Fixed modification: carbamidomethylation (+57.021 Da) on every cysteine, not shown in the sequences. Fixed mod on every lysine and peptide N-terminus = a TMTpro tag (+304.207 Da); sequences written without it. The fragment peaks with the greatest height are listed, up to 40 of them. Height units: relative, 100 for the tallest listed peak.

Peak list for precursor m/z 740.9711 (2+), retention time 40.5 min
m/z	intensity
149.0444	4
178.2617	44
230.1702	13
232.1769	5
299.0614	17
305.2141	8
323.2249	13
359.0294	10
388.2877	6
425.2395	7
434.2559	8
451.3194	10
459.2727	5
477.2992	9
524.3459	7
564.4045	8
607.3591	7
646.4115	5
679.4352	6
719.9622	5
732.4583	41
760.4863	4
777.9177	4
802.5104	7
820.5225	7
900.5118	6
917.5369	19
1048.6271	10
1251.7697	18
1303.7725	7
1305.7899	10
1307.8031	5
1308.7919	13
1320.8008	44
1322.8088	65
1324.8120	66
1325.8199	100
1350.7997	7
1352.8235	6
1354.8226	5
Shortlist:
  EIVRDIK [0.95]
Chemical formula: C54[13C]14H119N13[15N]4O18
Precursor mass error: +0.4 ppm
Bonds covered: 5 of 6
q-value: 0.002
Stretches of unproven order: I2-V3
Annotated peaks: {"305.2141": "cleaved tag", "434.2559": "b(1)", "451.3194": "y(1)", "459.2727": "b(5)^2", "524.3459": "y(6)^2", "564.4045": "y(2)", "646.4115": "b(3)", "679.4352": "y(3)", "732.4583": "parent-17^2", "802.5104": "b(4)", "900.5118": "b(5)-17", "917.5369": "b(5)"}

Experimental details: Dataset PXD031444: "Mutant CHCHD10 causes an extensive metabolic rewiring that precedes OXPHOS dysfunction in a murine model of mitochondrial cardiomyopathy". Sample from Mus musculus. Conditions of this sample: material: heart. The digestion used trypsin. Instrument used: Orbitrap Fusion Lumos. Fragmentation used: HCD.